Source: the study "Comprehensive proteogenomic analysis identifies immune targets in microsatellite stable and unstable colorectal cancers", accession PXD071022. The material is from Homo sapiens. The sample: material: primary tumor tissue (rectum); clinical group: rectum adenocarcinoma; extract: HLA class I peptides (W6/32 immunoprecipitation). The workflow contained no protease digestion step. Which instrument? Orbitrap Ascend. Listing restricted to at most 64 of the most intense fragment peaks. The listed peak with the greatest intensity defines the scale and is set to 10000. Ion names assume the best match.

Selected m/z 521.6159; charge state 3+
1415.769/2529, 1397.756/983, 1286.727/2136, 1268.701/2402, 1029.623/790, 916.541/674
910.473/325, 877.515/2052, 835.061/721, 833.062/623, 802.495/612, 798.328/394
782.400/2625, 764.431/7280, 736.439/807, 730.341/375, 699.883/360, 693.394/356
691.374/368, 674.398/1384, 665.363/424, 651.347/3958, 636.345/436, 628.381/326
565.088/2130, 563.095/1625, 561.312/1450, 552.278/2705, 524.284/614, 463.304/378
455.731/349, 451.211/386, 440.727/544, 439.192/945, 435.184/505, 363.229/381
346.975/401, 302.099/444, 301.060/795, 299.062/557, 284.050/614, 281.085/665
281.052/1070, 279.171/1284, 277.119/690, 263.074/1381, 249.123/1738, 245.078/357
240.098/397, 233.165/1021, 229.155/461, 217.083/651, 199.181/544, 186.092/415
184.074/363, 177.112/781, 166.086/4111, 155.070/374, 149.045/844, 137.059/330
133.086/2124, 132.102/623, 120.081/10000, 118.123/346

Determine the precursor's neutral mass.
M = (m/z − 1.00728) × 3 = 1561.826 Da.

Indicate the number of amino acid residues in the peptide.
Length: 12 residues.

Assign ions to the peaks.
561.312 (y4), 674.398 (y5 +I), 802.495 (y6 +K), 916.541 (y7 +N), 1029.623 (y8 +L), 1286.727 (y10 +QE), 1415.769 (y11 +E), 277.119 (b2 +FE), 1397.756 (y11-H2O), 249.123 (a2), 120.081 (imm. F)

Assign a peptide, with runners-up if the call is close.
1. FEQELNKILRSW	99%

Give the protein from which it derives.
Zinc finger MYM-type protein 2 (ZMYM2, Q9UBW7), residues 1171 to 1182.

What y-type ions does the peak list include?
y4, y5, y6, y7, y8, y10 and y11.